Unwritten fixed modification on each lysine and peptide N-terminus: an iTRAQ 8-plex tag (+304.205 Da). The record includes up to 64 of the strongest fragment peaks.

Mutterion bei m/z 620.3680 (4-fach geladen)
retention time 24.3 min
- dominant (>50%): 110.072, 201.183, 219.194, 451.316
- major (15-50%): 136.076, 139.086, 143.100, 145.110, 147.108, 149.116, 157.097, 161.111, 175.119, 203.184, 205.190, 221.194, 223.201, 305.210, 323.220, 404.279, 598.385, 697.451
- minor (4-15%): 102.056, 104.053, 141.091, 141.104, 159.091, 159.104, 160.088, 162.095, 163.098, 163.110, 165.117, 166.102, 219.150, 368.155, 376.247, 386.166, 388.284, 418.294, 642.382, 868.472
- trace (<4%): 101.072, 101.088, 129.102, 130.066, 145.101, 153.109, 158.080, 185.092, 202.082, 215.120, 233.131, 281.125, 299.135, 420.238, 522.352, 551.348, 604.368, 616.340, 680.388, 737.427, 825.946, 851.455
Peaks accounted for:
ion	m/z
y1	451.316
y2	598.385
y3	697.451
b1	404.279
b2	551.348
b3	680.388
b5	851.455
b6^2+	642.382
b10-H2O^2+	825.946
imm. E	102.056
intact tag	305.210
Best hit: VFEGNKPSNSIVFK
Match probability: 99%
Also possible: none in contention
Modified residues: only the fixed ones; Chemical formula: C93[13C]21H184N27[15N]3O30; Monoisotopic mass: 2477.4410 Da; Share of listed intensity explained: 21%

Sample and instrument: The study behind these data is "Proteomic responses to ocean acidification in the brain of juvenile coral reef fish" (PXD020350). Organism(s): Acanthochromis polyacanthus. Proteins were digested with trypsin. The instrument was Q Exactive HF.